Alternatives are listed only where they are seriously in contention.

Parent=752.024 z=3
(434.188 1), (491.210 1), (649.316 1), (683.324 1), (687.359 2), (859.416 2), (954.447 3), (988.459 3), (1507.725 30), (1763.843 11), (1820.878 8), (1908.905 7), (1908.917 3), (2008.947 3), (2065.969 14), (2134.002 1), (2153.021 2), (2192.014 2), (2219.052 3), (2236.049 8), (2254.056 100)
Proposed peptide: TSGTSGPPK(+72.02)MAEHSHC(+57.02)SLGIK [0.35]; alternatively anything else [0.65]
Peaks accounted for: 2254.056 is p+, 2065.969 is y19+, 1763.843 is y15+, 1820.878 is y16+, 954.447 is y17++, 2008.947 is y18+, 2153.021 is y20+, 434.188 is b5+, 491.210 is b6+

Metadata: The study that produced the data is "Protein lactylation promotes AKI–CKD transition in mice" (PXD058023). In terms of species, the sample is from Mus musculus. The sample: material: kidney. Protein cleavage by trypsin. The spectra were recorded on timsTOF Pro. The peak lists were processed by MaxQuant, which moves fragments of known charge to their 1+ m/z.